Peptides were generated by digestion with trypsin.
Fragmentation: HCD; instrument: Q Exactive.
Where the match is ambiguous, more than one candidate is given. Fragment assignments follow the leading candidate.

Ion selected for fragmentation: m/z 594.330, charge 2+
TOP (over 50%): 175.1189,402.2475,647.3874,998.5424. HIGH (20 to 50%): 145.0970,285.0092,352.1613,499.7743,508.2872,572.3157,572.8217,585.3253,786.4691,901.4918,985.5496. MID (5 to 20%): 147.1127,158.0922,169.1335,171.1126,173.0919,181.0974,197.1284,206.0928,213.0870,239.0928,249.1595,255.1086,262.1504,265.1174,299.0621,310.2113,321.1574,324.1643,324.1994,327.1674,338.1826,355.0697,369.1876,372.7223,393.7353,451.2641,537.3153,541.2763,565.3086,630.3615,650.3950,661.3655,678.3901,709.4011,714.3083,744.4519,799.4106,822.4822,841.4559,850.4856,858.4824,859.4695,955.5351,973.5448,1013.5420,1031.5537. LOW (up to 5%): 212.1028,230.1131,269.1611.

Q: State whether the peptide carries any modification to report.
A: Nope.

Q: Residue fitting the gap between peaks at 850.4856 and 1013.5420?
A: A residue mass of 163.0633, that of tyrosine (Y), matches the observed gap of 163.0564.

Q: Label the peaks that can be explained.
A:
647.3874	y(5)
175.1189	y(1)
402.2475	y(6)^2
998.5424	y(8)-NH3
499.7743	y(8)-NH3^2
585.3253	prec-H2O^2
901.4918	y(7)-NH3
786.4691	y(6)-NH3
145.0970	a(2)
985.5496	a(9)
508.2872	y(8)^2
678.3901	int(PDRPVL)
321.1574	y(2)-NH3
393.7353	y(6)-NH3^2
158.0922	y(1)-NH3
173.0919	b(2)
213.0870	int(PD)
630.3615	y(5)-NH3
338.1826	y(2)
850.4856	b(8)
451.2641	y(3)
369.1876	int(PDR)
1013.5420	b(9)
565.3086	int(PDRPV)
197.1284	int(PV)
822.4822	a(8)
541.2763	b(5)
310.2113	int(PVL)
169.1335	int(PV-CO)
324.1994	y(5)^2

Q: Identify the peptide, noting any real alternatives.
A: ATPDRPVLYR (very strong)

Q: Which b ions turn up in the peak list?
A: b2, b5, b8 and b9.

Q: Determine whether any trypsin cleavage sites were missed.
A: No, none.

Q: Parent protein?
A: Trehalose phosphorylase (MMYC01_207158, A0A175W0C2), residues 491 to 500.